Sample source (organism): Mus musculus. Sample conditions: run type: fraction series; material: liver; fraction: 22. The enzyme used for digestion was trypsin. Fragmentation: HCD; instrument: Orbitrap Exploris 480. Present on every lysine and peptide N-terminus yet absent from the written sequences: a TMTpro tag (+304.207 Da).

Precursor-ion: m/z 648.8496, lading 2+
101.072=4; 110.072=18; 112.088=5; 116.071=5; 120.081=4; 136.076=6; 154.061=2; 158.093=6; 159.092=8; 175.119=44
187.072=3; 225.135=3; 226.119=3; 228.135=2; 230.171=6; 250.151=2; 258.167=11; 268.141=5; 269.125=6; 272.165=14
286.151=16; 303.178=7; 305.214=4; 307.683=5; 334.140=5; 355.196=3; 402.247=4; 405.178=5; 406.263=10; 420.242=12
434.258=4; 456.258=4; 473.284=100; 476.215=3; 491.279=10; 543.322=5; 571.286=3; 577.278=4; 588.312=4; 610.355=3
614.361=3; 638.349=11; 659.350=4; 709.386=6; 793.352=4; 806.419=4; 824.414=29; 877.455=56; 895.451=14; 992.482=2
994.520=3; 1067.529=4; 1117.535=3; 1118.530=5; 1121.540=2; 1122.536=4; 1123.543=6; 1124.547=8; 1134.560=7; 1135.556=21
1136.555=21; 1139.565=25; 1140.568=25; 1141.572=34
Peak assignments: imm Q at 101.072 | imm R-17 at 112.088 | imm F at 120.081 | y1-17 at 158.093 | y1 at 175.119 | int. AD at 187.072 | int. VQ at 228.135 | y2-17 at 286.151 | y2 at 303.178 | whole tag at 305.214 | int. FAD at 334.140 | y3 at 402.247 | int. AFAD at 405.178 | b1 at 420.242 | y4-17 at 456.258 | y4 at 473.284 | b2 at 491.279 | y5-17 at 571.286 | y5 at 588.312 | a3 at 610.355 | b3 at 638.349 | y6 at 659.350 | b4 at 709.386 | y7 at 806.419 | b5 at 824.414 | y8 at 877.455 | b6 at 895.451 | b7 at 994.520
Peptide: DAFADAVQR
P(correct): 99%
Modifications: only the fixed ones
Mass error: +4.0 ppm
Share of listed intensity explained: 55%
Organism: Mus musculus
Precursor neutral mass: 1295.685 Da